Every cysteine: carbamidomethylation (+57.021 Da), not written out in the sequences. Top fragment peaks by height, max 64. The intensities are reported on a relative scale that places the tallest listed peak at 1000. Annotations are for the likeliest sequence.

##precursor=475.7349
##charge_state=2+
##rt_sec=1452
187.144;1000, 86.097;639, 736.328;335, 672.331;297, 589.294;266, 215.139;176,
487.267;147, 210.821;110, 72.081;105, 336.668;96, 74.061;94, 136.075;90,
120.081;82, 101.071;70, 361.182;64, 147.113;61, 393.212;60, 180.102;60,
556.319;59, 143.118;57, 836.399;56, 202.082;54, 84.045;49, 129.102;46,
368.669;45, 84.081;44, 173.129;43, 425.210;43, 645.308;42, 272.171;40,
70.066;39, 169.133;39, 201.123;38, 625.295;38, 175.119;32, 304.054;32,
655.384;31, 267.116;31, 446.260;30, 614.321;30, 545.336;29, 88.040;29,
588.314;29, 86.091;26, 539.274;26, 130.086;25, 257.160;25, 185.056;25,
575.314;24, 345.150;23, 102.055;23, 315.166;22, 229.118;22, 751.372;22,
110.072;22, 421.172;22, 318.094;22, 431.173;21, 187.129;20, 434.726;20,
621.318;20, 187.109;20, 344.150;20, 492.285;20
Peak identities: 74.061 (a1), 86.097 (L/I immonium), 88.040 (D immonium), 187.144 (a2), 201.123 (internal DL-CO), 215.139 (b2), 229.118 (internal DL), 336.668 (y6-CH4SO++), 361.182 (y3), 368.669 (y6++), 393.212 (y7-CH4SO++), 425.210 (y7++), 589.294 (y5), 672.331 (y6-CH4SO), 736.328 (y6)
Best match: TLM[+15.9949]DLRAD
Conf.: highly likely
Mods: oxidation on M3
Molecular formula: C38H67N11O15S
Monoisotopic mass: 949.4539 Da
Precursor error: +1.4 ppm
Share of listed intensity explained: 61%
Bonds covered: 4 of 7
Source protein: Proteasome subunit beta type 1, putative (TGME49_290005, S8F038)
Observed mass: 949.455 Da
Order taken from the database: D4-L5, R6-D8

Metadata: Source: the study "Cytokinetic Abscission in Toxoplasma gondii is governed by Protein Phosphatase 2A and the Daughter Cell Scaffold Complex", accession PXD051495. Species sampled: Toxoplasma gondii. Protease: trypsin. Instrument: Q Exactive HF.